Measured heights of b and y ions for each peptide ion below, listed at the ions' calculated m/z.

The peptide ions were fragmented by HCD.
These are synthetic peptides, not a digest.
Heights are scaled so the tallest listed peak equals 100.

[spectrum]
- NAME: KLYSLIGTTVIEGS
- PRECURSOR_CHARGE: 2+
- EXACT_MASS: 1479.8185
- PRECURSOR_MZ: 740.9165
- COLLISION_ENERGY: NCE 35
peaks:
	1189.719   14 [b11]
	1076.635   100 [b10]
	977.567   77 [b9]
	876.519   21 [b8]
	775.471   23 [b7]
	718.450   73 [b6]
	605.366   66 [b5]
	492.282   10 [b4]
	405.250   15 [b3]
	292.114   22 [y3]
	242.186   30 [b2]
	163.071   61 [y2]
	106.050   26 [y1]

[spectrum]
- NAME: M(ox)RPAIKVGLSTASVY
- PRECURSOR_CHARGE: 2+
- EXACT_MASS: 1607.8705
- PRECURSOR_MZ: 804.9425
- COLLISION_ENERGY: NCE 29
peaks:
	1328.735   3 [b13]
	1305.741   10 [y13]
	1241.703   8 [b12]
	1170.666   3 [b11]
	1069.619   9 [b10]
	1024.567   8 [y10]
	982.587   24 [b9]
	896.472   3 [y9]
	869.503   11 [b8]
	812.481   40 [b7]
	714.406   72 [b14²⁺]
	713.413   27 [b6]
	664.871   81 [b13²⁺]
	627.298   4 [y6]
	621.355   32 [b12²⁺]
	585.837   14 [b11²⁺]
	585.318   100 [b5]
	535.313   16 [b10²⁺]
	491.797   7 [b9²⁺]
	472.234   12 [b4]
	435.255   2 [b8²⁺]
	406.744   3 [b7²⁺]
	368.182   4 [y3]
	304.144   42 [b2]
	281.150   15 [y2]
	182.081   12 [y1]

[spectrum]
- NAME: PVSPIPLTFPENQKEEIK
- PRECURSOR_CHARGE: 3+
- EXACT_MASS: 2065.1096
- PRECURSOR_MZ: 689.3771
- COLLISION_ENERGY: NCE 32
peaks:
	1685.911   1 [y14]
	1572.827   17 [y13]
	1475.774   2 [y12]
	1362.690   12 [y11]
	1261.642   14 [y10]
	1114.574   63 [y9]
	1017.521   6 [y8]
	985.036   2 [y17²⁺]
	952.550   3 [b9]
	935.501   22 [y16²⁺]
	891.985   11 [y15²⁺]
	888.479   9 [y7]
	843.459   6 [y14²⁺]
	805.482   7 [b8]
	786.917   100 [y13²⁺]
	774.436   3 [y6]
	738.391   5 [y12²⁺]
	704.434   7 [b7]
	681.849   10 [y11²⁺]
	646.377   6 [y5]
	631.325   13 [y10²⁺]
	591.350   4 [b6]
	557.791   57 [y9²⁺]
	518.282   7 [y4]
	494.297   46 [b5]
	444.743   3 [y7²⁺]
	389.239   6 [y3]
	381.213   8 [b4]
	284.160   73 [b3]
	260.197   24 [y2]
	197.128   80 [b2]
	147.113   16 [y1]